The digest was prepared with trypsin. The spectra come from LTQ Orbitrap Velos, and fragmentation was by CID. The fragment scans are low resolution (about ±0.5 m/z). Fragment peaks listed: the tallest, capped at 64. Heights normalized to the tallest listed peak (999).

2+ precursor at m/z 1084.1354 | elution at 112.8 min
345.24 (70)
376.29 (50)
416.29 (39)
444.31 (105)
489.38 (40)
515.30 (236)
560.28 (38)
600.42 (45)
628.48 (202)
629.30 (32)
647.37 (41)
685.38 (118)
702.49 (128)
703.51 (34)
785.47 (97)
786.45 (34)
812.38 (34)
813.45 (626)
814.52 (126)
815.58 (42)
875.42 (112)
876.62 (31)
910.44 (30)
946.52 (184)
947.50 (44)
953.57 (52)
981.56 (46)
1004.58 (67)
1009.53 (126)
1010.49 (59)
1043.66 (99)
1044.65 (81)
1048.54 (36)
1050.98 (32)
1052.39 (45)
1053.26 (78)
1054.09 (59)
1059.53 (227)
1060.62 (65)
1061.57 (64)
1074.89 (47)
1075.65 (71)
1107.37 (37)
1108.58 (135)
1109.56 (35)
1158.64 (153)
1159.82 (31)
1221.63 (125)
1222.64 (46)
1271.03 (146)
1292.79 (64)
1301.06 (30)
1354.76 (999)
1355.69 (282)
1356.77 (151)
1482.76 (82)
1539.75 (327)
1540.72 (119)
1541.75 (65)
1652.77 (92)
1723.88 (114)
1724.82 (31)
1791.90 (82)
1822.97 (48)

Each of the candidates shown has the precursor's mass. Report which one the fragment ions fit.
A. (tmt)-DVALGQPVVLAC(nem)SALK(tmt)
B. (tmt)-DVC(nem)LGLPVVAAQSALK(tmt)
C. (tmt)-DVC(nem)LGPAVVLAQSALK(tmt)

A fits best. The b and y ions that match come to 26 for A, 11 for B and 12 for C.

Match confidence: high, 99%
Matched peaks:
1354.76,y10
813.45,b6
1539.75,y12
1355.69,y10 M+1
515.30,b3
1059.53,y7
628.48,b4
946.52,y6
1158.64,y8
1108.58,b9
814.52,b6 M+1
1009.53,b8
1221.63,b10
1540.72,y12 M+1
685.38,b5
1723.88,y14
875.42,y5
444.31,b2
785.47,a6
1652.77,y13
1791.90,b15
1482.76,y11
345.24,b1
1060.62,y7 M+1
1292.79,b11
1010.49,b8 M+1
376.29,y1
1822.97,y15
1222.64,b10 M+1
981.56,a8
600.42,a4
947.50,y6 M+1
647.37,y4
489.38,y2
416.29,a2
560.28,y3
1109.56,b9 M+1
1159.82,y8 M+1
876.62,y5 M+1
1724.82,y14 M+1
910.44,b7